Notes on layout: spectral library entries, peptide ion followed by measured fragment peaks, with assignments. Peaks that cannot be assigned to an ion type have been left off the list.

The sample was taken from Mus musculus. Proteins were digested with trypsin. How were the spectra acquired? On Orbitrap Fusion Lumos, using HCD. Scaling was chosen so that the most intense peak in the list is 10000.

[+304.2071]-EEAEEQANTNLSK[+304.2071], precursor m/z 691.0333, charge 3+
mz=101.071 int=508 <immonium Q>, mz=102.055 int=1454 <immonium E>
mz=186.087 int=461 <int AN>, mz=198.087 int=751 <int NT-18>
mz=216.098 int=2087 <int NT>, mz=240.098 int=1241 <int EQ-18>
mz=241.082 int=522 <int EE-18>, mz=258.108 int=720 <int EQ>
mz=259.092 int=552 <int EE>, mz=305.215 int=689 <cleaved tag>
mz=434.257 int=1028 <b1>, mz=451.321 int=5063 <y1>
mz=538.353 int=10000 <y2>, mz=563.299 int=2413 <b2>
mz=634.338 int=4194 <b3>, mz=651.438 int=3020 <y3>
mz=735.389 int=413 <a4>, mz=748.453 int=579 <y4-17>
mz=763.380 int=7427 <b4>, mz=765.483 int=1768 <y4>
mz=864.425 int=585 <a5>, mz=866.528 int=878 <y5>
mz=892.422 int=4309 <b5>, mz=980.573 int=681 <y6>
mz=992.490 int=479 <a6>, mz=1020.481 int=3350 <b6>
mz=1091.523 int=2119 <b7>, mz=1205.561 int=1002 <b8>
Assignment confidence: confident

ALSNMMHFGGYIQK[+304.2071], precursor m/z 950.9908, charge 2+
mz=110.071 int=5856 <immonium H>, mz=136.076 int=1183 <immonium Y>
mz=157.133 int=2265 <a2>, mz=185.128 int=1843 <b2>
mz=202.082 int=2245 <int SN>, mz=257.140 int=2448 <int HF-28>
mz=269.107 int=2532 <int MH>, mz=278.114 int=856 <int GGY>
mz=285.135 int=2600 <int HF>, mz=305.214 int=2133 <cleaved tag>
mz=333.123 int=2241 <int SNM>, mz=368.193 int=1725 <b4-18>
mz=386.203 int=1414 <b4>, mz=400.147 int=906 <int MMH>
mz=416.176 int=784 <int MHF>, mz=451.320 int=8683 <y1>
mz=499.235 int=840 <b5-18>, mz=500.218 int=1070 <b5-17>
mz=517.244 int=4199 <b5>, mz=562.351 int=2458 <y2-17>
mz=579.379 int=6192 <y2>, mz=627.353 int=2072 <y8(2+)>
mz=631.261 int=956 <b6-17>, mz=648.286 int=1459 <b6>
mz=692.465 int=3938 <y3>, mz=757.350 int=4181 <a7>
mz=768.319 int=919 <b7-17>, mz=785.343 int=4527 <b7>
mz=855.525 int=1505 <y4>, mz=904.419 int=2174 <a8>
mz=912.550 int=2709 <y5>, mz=932.411 int=2503 <b8>
mz=969.569 int=10000 <y6>, mz=989.433 int=1116 <b9>
mz=1046.456 int=1490 <b10>, mz=1116.639 int=7816 <y7>
mz=1181.520 int=1763 <a11>, mz=1209.521 int=2095 <b11>
mz=1253.694 int=3471 <y8>, mz=1322.598 int=828 <b12>
mz=1384.739 int=1074 <y9>
Assignment confidence: confident

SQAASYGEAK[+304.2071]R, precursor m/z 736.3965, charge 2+
mz=175.119 int=3600 <y1>, mz=188.103 int=596 <a2>
mz=199.072 int=830 <b2-17>, mz=216.098 int=10000 <b2>
mz=230.114 int=640 <int AAS>, mz=270.108 int=542 <b3-17>
mz=287.135 int=6986 <b3>, mz=305.215 int=733 <cleaved tag>
mz=358.173 int=1258 <b4>, mz=427.194 int=548 <b5-18>
mz=514.297 int=1062 <y6(2+)>, mz=557.815 int=1352 <y7(2+)>
mz=590.256 int=480 <b6-18>, mz=590.396 int=901 <y2-17>
mz=593.331 int=1676 <y8(2+)>, mz=628.849 int=2933 <y9(2+)>
mz=661.430 int=1139 <y3-17>, mz=678.459 int=1443 <y3>
mz=683.872 int=503 <y10-18(2+)>, mz=692.880 int=1639 <y10(2+)>
mz=727.387 int=1694 <prec-18(2+)>, mz=790.477 int=676 <y4-17>
mz=847.496 int=2321 <y5-17>, mz=864.522 int=3828 <y5>
mz=1010.559 int=807 <y6-17>, mz=1027.588 int=3752 <y6>
mz=1097.592 int=1390 <y7-17>, mz=1114.618 int=7056 <y7>
mz=1168.629 int=849 <y8-17>, mz=1185.654 int=5577 <y8>
mz=1239.657 int=890 <y9-17>, mz=1256.693 int=5958 <y9>
Assignment confidence: confident

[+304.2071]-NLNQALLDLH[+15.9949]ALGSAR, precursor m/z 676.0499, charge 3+
mz=101.071 int=1682 <immonium Q>, mz=175.119 int=1971 <y1>
mz=228.135 int=1017 <int LN>, mz=305.214 int=1674 <cleaved tag>
mz=382.172 int=803 <int DLH[+15.9949]>, mz=390.209 int=3367 <y4>
mz=419.257 int=7134 <b1>, mz=453.210 int=1136 <int DLH[+15.9949]A>
mz=503.294 int=1018 <y5>, mz=532.342 int=4629 <b2>
mz=574.333 int=1896 <y6>, mz=646.385 int=5566 <b3>
mz=710.360 int=1962 <y7-17>, mz=727.385 int=2986 <y7>
mz=774.443 int=2859 <b4>, mz=817.483 int=903 <a5>
mz=828.451 int=1259 <b5-17>, mz=840.470 int=4053 <y8>
mz=845.480 int=5542 <b5>, mz=955.494 int=10000 <y9>
mz=958.565 int=2964 <b6>, mz=1050.569 int=794 <y10-18>
mz=1068.579 int=7021 <y10>, mz=1181.664 int=3579 <y11>
mz=1252.698 int=1075 <y12>
Assignment confidence: probable